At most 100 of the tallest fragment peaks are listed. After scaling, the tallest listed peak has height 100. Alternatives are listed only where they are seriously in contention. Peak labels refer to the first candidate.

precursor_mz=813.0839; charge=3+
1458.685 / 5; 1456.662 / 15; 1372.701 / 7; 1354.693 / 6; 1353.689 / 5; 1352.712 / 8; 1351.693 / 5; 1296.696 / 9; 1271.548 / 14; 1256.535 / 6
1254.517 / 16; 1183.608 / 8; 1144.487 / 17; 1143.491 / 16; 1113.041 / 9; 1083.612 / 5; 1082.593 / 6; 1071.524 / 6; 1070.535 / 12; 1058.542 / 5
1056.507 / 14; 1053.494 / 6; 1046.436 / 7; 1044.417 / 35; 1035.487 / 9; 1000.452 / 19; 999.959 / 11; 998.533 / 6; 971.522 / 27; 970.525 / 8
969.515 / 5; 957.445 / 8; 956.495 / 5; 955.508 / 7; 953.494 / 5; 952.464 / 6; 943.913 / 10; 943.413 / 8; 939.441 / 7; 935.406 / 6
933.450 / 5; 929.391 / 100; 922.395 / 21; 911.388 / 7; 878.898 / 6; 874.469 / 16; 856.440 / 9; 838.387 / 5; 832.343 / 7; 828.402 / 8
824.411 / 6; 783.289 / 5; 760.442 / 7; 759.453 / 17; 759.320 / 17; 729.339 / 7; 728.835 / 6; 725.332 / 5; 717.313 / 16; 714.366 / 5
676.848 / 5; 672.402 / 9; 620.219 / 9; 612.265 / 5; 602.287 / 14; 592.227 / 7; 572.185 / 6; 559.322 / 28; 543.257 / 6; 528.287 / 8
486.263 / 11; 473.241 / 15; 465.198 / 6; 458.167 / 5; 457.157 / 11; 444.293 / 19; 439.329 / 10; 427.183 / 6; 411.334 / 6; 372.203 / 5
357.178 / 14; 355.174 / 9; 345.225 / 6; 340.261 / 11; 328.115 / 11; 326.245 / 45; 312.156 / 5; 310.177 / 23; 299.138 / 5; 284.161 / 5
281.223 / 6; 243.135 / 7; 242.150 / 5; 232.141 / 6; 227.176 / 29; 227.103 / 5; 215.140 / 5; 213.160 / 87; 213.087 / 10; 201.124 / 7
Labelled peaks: y2 +YK = 310.177 | y3 +Y = 473.241 | y4 +E = 602.287 | y5 +D = 717.313 | y6 +D = 832.343 | y7 +P = 929.391 | y7(2+) = 465.198 | y8 +D = 1044.417 | y9 +V = 1143.491 | y10 +Q = 1271.548 | y11 +K(cam) = 1456.662 | y11(2+) = 728.835 | y13(2+) +NW = 878.898 | y14(2+) +E = 943.413 | y15(2+) +L = 999.959 | y16(2+) +L = 1056.507 | y17(2+) +L = 1113.041 | b2 +VL = 213.160 | b3 +L = 326.245 | b4 +L = 439.329 | y7-H2O = 911.388 | y10-NH3 = 1254.517 | a4 = 411.334 | internal-DP = 213.087 | internal-LE-CO = 215.140 | internal-LL = 227.176 | internal-LE = 243.135 | internal-VDP = 312.156 | internal-DPD = 328.115 | internal-LLL = 340.261 | internal-LEN = 357.178 | internal-WK(cam) = 372.203 | internal-VDPD = 427.183 | internal-PDDE = 457.157 | internal-LENW = 543.257 | internal-PDDEY = 620.219 | internal-PDDEYY = 783.289 | y11(2+) 13C = 729.339 | y14(2+) 13C = 943.913 | y15(2+) 13C = 1000.452 | y9 13C = 1144.487
Top candidate: VLLLLENWK(cam)QVDPDDEYYK
Posterior probability: 90%
Other contenders: nothing close
Modified residues: carbamidomethylation on K9
Chemical formula: C113H169N25O35
Bonds covered: 15 of 18
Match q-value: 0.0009
Neutral mass: 2436.230 Da
Order not fixed by the main ion series: V1-L2, N7-W8, Y18-K19

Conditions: Sampled organism(s): Galleria mellonella. The sample: material: saliva; time: larva; medium: beeswax. Proteins were digested with trypsin. Run on Q Exactive HF.